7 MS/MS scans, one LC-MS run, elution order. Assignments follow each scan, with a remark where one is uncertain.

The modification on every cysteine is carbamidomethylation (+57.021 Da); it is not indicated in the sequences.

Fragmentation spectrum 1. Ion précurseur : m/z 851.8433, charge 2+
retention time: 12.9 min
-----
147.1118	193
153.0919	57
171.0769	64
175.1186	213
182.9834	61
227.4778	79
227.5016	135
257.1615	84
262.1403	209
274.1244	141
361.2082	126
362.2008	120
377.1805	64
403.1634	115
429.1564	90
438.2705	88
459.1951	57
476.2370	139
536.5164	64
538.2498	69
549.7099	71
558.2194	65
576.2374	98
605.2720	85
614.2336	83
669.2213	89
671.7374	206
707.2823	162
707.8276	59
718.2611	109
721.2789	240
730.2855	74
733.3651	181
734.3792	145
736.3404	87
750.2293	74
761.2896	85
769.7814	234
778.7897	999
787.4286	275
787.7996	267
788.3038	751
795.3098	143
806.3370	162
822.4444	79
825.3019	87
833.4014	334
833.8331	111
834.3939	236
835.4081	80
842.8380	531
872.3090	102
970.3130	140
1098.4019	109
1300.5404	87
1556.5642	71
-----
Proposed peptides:
#1 LCEVEEGDKEDVDK, carrying a calcium ion in place of two protons (+37.947 Da) at an undetermined site [90%]
Taxon: Bos taurus
Assignments: 147.1118 is y1; 262.1403 is y2; 274.1244 is b2; 361.2082 is y3; 403.1634 is b3; 476.2370 is y4; 549.7099 is b9^2+; 605.2720 is y5; 614.2336 is b10^2+; 669.2213 is b5; 671.7374 is b11^2+; 721.2789 is b12^2+; 733.3651 is y6; 769.7814 is b13-H2O^2+; 778.7897 is b13^2+; 795.3098 is y13^2+; 842.8380 is parent-H2O^2+; 970.3130 is b8; 1098.4019 is b9; 1300.5404 is y11; 1556.5642 is b13

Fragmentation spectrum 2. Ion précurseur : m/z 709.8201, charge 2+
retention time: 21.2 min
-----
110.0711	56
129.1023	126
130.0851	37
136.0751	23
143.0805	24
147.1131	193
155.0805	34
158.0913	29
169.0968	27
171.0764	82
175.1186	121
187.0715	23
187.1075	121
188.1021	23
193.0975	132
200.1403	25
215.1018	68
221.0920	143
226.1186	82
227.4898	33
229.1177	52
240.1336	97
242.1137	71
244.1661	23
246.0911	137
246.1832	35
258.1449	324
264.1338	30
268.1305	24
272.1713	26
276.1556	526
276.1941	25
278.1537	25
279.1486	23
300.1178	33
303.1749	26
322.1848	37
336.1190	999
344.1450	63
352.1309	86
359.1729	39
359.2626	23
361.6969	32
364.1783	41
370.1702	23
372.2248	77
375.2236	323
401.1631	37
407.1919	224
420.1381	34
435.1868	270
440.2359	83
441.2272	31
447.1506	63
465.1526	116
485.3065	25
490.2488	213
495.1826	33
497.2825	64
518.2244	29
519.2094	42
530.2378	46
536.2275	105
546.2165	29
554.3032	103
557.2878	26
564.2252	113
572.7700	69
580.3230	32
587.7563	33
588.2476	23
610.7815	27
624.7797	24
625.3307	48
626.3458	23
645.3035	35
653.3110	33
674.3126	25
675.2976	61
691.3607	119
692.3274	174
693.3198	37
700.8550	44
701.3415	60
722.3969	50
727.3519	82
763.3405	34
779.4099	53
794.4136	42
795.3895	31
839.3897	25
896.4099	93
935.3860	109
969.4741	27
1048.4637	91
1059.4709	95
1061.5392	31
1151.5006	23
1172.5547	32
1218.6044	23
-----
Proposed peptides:
#1 MNLYGFHDHQR with an M+1 precursor [90%]
Assignments: 110.0711 is imm H; 136.0751 is imm Y; 158.0913 is y1-NH3; 175.1186 is y1; 246.0911 is b2; 303.1749 is y2; 359.1729 is b3; 440.2359 is y3; 530.2378 is y8^2+; 674.3126 is y5-H2O; 675.2976 is y5-NH3; 692.3274 is y5; 839.3897 is y6; 896.4099 is y7; 1059.4709 is y8; 1172.5547 is y9

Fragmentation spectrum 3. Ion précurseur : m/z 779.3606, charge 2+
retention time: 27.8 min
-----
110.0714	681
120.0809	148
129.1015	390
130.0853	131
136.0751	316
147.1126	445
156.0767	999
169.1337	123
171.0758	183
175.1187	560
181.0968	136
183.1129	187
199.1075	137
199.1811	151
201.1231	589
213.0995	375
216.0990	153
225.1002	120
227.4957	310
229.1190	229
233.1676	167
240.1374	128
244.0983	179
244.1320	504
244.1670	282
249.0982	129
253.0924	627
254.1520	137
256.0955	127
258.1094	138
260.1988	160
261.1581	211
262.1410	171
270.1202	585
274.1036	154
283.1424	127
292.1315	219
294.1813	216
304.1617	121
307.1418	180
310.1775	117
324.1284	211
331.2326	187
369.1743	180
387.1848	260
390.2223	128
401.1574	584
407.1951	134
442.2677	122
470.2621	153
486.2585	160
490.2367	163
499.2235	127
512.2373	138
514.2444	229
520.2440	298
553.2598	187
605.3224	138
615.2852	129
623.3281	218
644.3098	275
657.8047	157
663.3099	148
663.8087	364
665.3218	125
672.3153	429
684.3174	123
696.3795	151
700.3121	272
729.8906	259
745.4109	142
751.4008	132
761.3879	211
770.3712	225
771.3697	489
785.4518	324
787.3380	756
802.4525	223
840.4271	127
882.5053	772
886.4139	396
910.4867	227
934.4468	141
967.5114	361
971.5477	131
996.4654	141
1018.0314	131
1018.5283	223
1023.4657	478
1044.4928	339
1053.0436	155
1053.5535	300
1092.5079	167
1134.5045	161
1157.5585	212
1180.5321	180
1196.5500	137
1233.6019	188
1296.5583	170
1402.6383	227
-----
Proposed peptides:
#1 SGVYQHVSGEIMGGH [99%]
Precursor mass error: +1.6 ppm
Taxon: Bos taurus
Assignments: 110.0714 is imm H; 136.0751 is imm Y; 156.0767 is y1; 213.0995 is y2; 244.1320 is b3; 256.0955 is int(SGE-H2O); 270.1202 is y3; 274.1036 is int(SGE); 387.1848 is int(SGEI); 401.1574 is y4; 407.1951 is b4; 512.2373 is y10^2+; 514.2444 is y5; 657.8047 is y12^2+; 672.3153 is b6; 700.3121 is y7; 771.3697 is b7; 787.3380 is y8; 886.4139 is y9; 1023.4657 is y10; 1044.4928 is b10; 1134.5045 is y11-NH3; 1157.5585 is b11; 1296.5583 is y12-H2O; 1402.6383 is b14

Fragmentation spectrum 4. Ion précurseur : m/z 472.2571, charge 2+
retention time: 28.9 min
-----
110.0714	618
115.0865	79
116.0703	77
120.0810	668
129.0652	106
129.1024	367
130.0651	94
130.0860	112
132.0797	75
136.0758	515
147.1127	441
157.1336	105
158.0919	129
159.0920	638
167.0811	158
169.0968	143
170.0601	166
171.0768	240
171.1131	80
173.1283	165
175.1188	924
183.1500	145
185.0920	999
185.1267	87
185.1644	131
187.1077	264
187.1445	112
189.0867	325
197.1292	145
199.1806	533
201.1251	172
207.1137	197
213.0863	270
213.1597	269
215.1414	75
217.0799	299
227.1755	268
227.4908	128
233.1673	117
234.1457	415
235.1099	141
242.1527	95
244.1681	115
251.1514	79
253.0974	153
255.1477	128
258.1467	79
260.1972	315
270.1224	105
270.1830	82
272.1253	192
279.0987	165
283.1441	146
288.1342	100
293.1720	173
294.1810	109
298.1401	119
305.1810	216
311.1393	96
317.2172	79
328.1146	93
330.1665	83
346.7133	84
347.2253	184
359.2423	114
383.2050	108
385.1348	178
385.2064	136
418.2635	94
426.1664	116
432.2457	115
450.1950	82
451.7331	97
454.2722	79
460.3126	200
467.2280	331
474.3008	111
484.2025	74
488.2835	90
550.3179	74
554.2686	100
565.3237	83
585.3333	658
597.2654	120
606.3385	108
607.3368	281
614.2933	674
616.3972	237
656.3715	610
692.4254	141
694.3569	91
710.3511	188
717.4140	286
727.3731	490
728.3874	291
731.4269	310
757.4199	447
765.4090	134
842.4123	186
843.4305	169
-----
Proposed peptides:
#1 [+26.0157]-DADGVLLSK [70%]
Assignments: 129.1024 is y1-H2O; 130.0860 is y1-NH3; 147.1127 is y1; 185.0920 is a2; 213.0863 is b2; 234.1457 is y2; 328.1146 is b3; 347.2253 is y3; 385.1348 is b4; 460.3126 is y4; 484.2025 is b5; 616.3972 is y6; 731.4269 is y7

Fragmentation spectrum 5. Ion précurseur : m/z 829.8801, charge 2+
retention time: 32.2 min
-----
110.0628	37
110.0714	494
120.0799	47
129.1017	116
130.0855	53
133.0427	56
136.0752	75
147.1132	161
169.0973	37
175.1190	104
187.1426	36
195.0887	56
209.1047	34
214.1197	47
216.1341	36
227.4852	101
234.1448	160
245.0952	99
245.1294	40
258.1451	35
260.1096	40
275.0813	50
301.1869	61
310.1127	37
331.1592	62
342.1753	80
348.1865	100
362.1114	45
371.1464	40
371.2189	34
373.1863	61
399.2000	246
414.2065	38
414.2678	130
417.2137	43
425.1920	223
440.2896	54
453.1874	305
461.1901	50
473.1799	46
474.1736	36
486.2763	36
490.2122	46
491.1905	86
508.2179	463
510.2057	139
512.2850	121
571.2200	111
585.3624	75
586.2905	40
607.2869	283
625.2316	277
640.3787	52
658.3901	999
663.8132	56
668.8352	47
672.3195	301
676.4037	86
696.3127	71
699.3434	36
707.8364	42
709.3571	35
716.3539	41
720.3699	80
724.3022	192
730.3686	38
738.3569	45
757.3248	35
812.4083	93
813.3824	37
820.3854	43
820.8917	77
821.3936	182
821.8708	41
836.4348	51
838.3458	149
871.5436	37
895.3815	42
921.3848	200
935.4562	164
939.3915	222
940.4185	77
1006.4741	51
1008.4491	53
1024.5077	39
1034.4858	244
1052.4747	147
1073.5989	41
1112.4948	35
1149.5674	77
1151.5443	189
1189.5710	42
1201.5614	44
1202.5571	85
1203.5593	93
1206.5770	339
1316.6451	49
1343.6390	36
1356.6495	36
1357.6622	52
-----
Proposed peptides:
#1 FN[-17.0265]AHGDVNTIVCNSK [75%]
Assignments: 110.0714 is imm H; 120.0799 is imm F; 129.1017 is y1-H2O; 130.0855 is y1-NH3; 133.0427 is imm C(cam); 147.1132 is y1; 195.0887 is int(HG); 209.1047 is int(AH); 214.1197 is int(VN); 216.1341 is y2-H2O; 234.1448 is y2; 245.0952 is b2; 275.0813 is int(CN); 310.1127 is int(HGD); 331.1592 is y3-NH3; 348.1865 is y3; 362.1114 is int(CNS); 373.1863 is int(IVC); 425.1920 is a4; 453.1874 is b4; 461.1901 is b9-H2O^2+; 490.2122 is y4-H2O; 491.1905 is y4-NH3; 508.2179 is y4; 510.2057 is b5; 607.2869 is y5; 625.2316 is b6; 663.8132 is y12-NH3^2+; 672.3195 is y12^2+; 696.3127 is a7; 707.8364 is y13^2+; 720.3699 is y6; 724.3022 is b7; 838.3458 is b8; 921.3848 is b9-H2O; 935.4562 is y8; 939.3915 is b9; 1052.4747 is b10; 1149.5674 is y10; 1151.5443 is b11; 1206.5770 is y11; 1343.6390 is y12

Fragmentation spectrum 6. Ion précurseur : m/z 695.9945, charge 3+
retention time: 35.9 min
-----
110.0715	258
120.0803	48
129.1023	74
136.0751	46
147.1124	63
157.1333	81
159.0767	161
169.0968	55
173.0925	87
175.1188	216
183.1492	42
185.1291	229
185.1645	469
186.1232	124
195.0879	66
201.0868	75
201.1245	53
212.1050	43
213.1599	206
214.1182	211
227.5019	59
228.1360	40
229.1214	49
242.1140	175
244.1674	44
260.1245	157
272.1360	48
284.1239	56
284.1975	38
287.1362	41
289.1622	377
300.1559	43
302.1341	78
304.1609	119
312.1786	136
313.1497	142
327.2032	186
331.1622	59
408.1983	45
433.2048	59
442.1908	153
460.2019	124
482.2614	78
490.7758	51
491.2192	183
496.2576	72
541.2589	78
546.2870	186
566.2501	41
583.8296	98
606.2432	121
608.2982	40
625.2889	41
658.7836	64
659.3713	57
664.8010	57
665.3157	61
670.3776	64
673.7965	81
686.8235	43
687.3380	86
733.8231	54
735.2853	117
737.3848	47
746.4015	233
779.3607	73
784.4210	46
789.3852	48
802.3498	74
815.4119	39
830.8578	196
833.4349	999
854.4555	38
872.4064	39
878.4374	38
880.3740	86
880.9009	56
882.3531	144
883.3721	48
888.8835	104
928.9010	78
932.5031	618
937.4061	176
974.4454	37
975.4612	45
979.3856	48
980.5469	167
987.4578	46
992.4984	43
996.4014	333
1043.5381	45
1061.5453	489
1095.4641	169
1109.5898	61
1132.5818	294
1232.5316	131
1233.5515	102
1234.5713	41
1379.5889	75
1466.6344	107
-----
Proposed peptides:
#1 IVNVGHSFHVNFEDSDNR [99%]
Precursor mass error: -2.3 ppm
Assignments: 110.0715 is imm H; 120.0803 is imm F; 175.1188 is y1; 185.1645 is a2; 213.1599 is b2; 272.1360 is y2-NH3; 289.1622 is y2; 327.2032 is b3; 408.1983 is int(NVGH); 491.2192 is y4; 496.2576 is b9^2+; 606.2432 is y5; 733.8231 is y12^2+; 735.2853 is y6; 789.3852 is b14-H2O^2+; 802.3498 is y13^2+; 830.8578 is y14^2+; 854.4555 is b8; 882.3531 is y7; 928.9010 is y16-NH3^2+; 937.4061 is y16^2+; 979.3856 is y8-NH3; 996.4014 is y8; 1095.4641 is y9; 1232.5316 is y10; 1379.5889 is y11; 1466.6344 is y12

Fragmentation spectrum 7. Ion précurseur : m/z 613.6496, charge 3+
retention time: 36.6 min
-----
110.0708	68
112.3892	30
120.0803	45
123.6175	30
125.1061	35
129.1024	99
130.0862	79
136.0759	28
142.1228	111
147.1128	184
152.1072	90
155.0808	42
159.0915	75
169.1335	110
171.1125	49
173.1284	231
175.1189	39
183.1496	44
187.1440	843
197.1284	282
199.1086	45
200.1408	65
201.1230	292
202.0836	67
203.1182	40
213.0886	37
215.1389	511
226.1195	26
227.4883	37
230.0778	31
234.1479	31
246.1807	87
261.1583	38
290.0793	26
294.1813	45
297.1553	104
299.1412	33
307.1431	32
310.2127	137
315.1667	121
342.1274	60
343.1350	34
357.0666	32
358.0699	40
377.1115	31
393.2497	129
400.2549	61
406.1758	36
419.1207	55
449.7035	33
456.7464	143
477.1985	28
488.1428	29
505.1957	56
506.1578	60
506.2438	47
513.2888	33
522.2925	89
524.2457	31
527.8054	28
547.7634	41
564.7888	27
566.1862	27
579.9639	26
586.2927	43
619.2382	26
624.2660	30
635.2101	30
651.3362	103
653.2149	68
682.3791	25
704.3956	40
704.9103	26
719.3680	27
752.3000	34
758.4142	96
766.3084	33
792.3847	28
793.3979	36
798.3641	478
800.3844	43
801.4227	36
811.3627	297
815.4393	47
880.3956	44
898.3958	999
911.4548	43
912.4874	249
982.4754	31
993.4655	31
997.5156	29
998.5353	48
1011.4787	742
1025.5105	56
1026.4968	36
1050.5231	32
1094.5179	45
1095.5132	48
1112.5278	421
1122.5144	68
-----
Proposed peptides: unidentified

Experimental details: The material is from Bos taurus. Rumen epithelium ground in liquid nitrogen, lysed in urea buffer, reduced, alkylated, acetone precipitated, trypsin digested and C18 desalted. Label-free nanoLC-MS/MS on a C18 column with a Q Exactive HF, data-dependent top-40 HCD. Conditions of this sample: strain: Holstein; material: rumen epithelium. Proteolytic enzyme: trypsin. The peptide ions were fragmented by HCD; the mass spectrometer was Q Exactive HF.